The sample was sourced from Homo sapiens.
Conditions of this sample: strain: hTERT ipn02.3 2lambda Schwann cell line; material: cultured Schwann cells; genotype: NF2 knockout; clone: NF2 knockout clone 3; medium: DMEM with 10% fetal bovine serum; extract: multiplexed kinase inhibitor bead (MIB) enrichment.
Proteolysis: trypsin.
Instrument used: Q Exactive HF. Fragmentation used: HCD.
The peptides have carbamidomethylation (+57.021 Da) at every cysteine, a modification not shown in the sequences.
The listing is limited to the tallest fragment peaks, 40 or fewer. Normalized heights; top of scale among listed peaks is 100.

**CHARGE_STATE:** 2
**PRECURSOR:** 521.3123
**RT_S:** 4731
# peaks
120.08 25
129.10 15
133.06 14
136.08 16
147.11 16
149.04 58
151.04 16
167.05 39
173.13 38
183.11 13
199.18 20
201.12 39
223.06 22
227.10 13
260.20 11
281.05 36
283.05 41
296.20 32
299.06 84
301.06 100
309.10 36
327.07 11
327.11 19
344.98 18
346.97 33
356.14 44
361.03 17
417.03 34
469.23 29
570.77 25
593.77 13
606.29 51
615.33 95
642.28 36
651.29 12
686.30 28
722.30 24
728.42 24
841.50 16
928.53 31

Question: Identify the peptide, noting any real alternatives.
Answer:
- ISLLPEEIK (0.99)

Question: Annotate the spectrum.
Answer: 129.10 y1-18, 147.11 y1, 173.13 a2, 183.11 b2-18, 201.12 b2, 260.20 y2, 296.20 b3-18, 356.14 int(PEE), 469.23 int(LPEE), 615.33 y5, 728.42 y6, 841.50 y7, 928.53 y8